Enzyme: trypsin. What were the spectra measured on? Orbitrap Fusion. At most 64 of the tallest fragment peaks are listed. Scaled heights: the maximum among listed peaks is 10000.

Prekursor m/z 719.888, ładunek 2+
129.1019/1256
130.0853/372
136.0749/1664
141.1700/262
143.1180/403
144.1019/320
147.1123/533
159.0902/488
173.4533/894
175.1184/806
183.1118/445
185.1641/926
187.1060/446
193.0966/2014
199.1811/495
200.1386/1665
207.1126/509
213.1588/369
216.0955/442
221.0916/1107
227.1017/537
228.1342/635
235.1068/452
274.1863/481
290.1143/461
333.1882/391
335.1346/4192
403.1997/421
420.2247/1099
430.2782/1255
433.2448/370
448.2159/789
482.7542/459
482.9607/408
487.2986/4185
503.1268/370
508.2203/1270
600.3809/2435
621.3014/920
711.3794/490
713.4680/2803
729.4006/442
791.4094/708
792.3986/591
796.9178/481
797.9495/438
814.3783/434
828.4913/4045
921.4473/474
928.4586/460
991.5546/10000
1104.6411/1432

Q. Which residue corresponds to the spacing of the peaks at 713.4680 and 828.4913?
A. The peaks are 115.0233 apart, matching aspartate (D) with residue mass 115.0269.

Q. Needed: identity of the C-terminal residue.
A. R, arginine.

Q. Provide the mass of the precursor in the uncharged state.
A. With 1.00728 as the proton mass, (m/z − 1.00728) × 2 = 1437.761 Da.

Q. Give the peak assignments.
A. imm. Y at 136.0749; y1 at 175.1184; a2 at 193.0966; int. NI-CO at 200.1386; b2 at 221.0916; int. NI at 228.1342; y2 at 274.1863; b3 at 335.1346; a4 at 420.2247; y4 at 430.2782; b4 at 448.2159; y5 at 487.2986; y6 at 600.3809; prec-NH3++ at 711.3794; y7 at 713.4680; y8 at 828.4913; y9 at 991.5546; y10 at 1104.6411

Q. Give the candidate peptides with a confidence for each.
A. GYNIYDLIGGVVR, probability 99%

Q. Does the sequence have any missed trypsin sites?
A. Missed sites: 0.